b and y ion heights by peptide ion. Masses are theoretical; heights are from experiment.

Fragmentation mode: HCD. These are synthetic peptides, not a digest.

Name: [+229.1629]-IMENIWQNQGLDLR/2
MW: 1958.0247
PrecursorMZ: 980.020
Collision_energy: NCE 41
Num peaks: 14
175.119 39 y1
288.203 100 y2
343.254 36 b1
403.230 3 y3
474.295 16 b2
573.336 4 y5
603.337 20 b3
701.394 3 y6
717.380 35 b4
815.437 2 y7
830.464 13 b5
943.496 2 y8
1016.544 3 b6
1129.575 2 y9

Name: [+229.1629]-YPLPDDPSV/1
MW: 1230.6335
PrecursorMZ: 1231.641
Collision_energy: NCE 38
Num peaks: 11
205.118 5 y2
302.171 30 y3
393.234 100 b1
417.198 6 y4
490.286 38 b2
603.370 30 b3
629.278 16 y6
742.362 2 y7
815.450 8 b5
839.415 1 y8
930.477 14 b6

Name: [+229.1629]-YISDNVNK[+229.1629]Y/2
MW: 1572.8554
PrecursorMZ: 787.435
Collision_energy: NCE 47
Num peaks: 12
393.234 100 b1
506.318 26 b2
539.339 14 y2
593.350 11 b3
653.382 13 y3
708.377 59 b4
752.450 4 y4
822.419 28 b5
866.493 3 y5
921.488 3 b6
1035.531 2 b7
1068.552 1 y7

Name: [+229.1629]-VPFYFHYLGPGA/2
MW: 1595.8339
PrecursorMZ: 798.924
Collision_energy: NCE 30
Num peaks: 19
244.129 26 y3
301.151 20 y4
329.239 29 b1
414.235 8 y5
510.779 100 b6²⁺
573.360 4 b3
577.298 4 y6
592.311 61 b7²⁺
648.853 22 b8²⁺
677.363 23 b9²⁺
714.357 4 y7
736.423 18 b4
754.400 5 b11²⁺
883.492 50 b5
1020.550 17 b6
1183.614 10 b7
1268.610 7 y11
1296.698 7 b8
1353.719 4 b9

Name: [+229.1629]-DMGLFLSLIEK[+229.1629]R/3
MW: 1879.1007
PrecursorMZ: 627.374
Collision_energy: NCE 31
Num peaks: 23
175.119 43 y1
266.692 100 y2²⁺
345.197 24 b1
444.297 4 y5²⁺
476.238 8 b2
487.813 9 y6²⁺
532.377 5 y2
533.259 12 b3
617.890 10 y8²⁺
646.343 51 b4
661.419 10 y3
702.942 19 y10²⁺
768.463 39 y11²⁺
774.503 11 y4
793.412 46 b5
853.502 50 b11²⁺
887.588 6 y5
906.496 24 b6
974.620 14 y6
993.528 20 b7
1087.704 7 y7
1106.612 13 b8
1348.738 21 b10

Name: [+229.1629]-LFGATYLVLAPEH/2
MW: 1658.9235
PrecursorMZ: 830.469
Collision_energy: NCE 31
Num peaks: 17
156.077 73 y1
285.119 9 y2
343.254 8 b1
382.172 100 y3
453.209 22 y4
490.323 5 b2
547.344 3 b3
566.293 7 y5
618.381 7 b4
665.362 2 y6
719.429 12 b5
882.492 24 b6
995.576 33 b7
1094.645 34 b8
1207.729 22 b9
1278.766 19 b10
1504.861 1 b12

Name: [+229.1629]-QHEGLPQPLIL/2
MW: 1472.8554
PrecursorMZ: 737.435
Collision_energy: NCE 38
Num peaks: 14
245.186 11 y2
358.229 9 b1
397.722 60 b5²⁺
446.248 15 b6²⁺
455.323 9 y4
495.288 11 b2
510.277 100 b7²⁺
558.804 11 b8²⁺
615.346 3 b9²⁺
624.330 12 b3
681.352 29 b4
794.436 76 b5
891.489 3 b6
1019.547 23 b7

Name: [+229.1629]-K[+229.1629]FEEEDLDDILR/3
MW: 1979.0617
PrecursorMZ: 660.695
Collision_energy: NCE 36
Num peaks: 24
175.119 25 y1
288.203 3 y2
294.218 6 b1²⁺
367.752 4 b2²⁺
401.287 30 y3
432.273 12 b3²⁺
496.794 11 b4²⁺
516.314 22 y4
561.316 9 b5²⁺
587.428 2 b1
618.829 51 b6²⁺
631.341 4 y5
675.371 7 b7²⁺
732.885 31 b8²⁺
744.425 14 y6
790.398 100 b9²⁺
846.940 9 b10²⁺
859.452 5 y7
903.482 7 b11²⁺
988.495 4 y8
1117.537 5 y9
1246.580 2 y10
1393.648 4 y11
1579.789 2 b9

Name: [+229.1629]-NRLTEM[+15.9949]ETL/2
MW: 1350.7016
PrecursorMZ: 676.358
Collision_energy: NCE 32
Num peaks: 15
132.102 13 y1
233.150 56 y2
357.727 6 b4²⁺
362.192 3 y3
422.248 55 b5²⁺
495.766 16 b6²⁺
500.314 10 b2
509.228 4 y4
560.287 84 b7²⁺
610.811 100 b8²⁺
613.398 4 b3
714.446 5 b4
843.489 8 b5
990.524 3 b6
1119.567 4 b7

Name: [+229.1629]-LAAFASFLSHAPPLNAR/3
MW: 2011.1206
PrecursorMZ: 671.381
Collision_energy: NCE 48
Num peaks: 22
175.119 24 y1
246.156 8 y2
285.672 3 y5²⁺
334.198 2 y6²⁺
343.254 43 b1
360.199 6 y3
414.291 56 b2
473.283 6 y4
485.328 100 b3
570.336 24 y5
632.397 75 b4
667.389 74 y6
703.434 54 b5
738.426 23 y7
790.466 49 b6
875.485 5 y8
919.512 12 b16²⁺
937.534 9 b7
962.517 8 y9
1050.619 4 b8
1075.601 2 y10
1137.651 3 b9

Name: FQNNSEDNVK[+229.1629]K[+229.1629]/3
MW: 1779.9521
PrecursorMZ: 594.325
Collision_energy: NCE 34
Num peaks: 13
276.134 23 b2
367.270 13 y2²⁺
376.276 6 y1
390.177 3 b3
416.805 6 y3²⁺
473.826 23 y4²⁺
531.340 20 y5²⁺
595.861 21 y6²⁺
639.377 32 y7²⁺
696.398 25 y8²⁺
733.534 1 y2
753.420 100 y9²⁺
817.449 2 y10²⁺

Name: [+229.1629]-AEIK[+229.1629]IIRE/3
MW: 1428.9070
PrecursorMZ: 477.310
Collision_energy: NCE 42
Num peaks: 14
148.060 2 y1
301.207 12 b1
304.162 6 y2
417.246 4 y3
430.250 34 b2
444.297 3 y5²⁺
450.800 100 b4²⁺
500.839 13 y6²⁺
507.342 37 b5²⁺
530.330 6 y4
543.334 10 b3
563.884 15 b6²⁺
565.361 9 y7²⁺
1000.672 1 y6

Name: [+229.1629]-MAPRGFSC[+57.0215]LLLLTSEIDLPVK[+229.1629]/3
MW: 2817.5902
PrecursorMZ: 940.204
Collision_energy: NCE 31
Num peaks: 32
286.702 4 y3²⁺
361.211 1 b1
376.276 15 y1
432.248 3 b2
475.344 4 y2
568.781 3 b8²⁺
572.397 100 y3
625.323 12 b9²⁺
681.865 44 b10²⁺
685.481 34 y4
738.407 81 b11²⁺
794.949 66 b12²⁺
800.508 41 y5
845.473 38 b13²⁺
888.989 12 b14²⁺
889.492 6 b6
913.592 24 y6
953.510 53 b15²⁺
1010.052 22 b16²⁺
1042.635 12 y7
1067.566 94 b17²⁺
1124.108 37 b18²⁺
1129.667 19 y8
1222.168 3 b20²⁺
1229.701 3 y20²⁺
1230.714 22 y9
1249.638 3 b9
1343.798 9 y10
1362.722 6 b10
1456.882 3 y11
1475.806 6 b11
1588.891 6 b12

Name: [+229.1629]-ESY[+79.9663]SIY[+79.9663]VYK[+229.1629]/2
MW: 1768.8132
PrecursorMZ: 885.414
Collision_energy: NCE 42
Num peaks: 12
359.213 81 b1
376.276 100 y1
446.245 47 b2
539.339 74 y2
638.407 33 y3
689.274 19 b3
776.307 39 b4
881.437 16 y4
889.391 29 b5
994.521 5 y5
1081.553 6 y6
1132.420 13 b6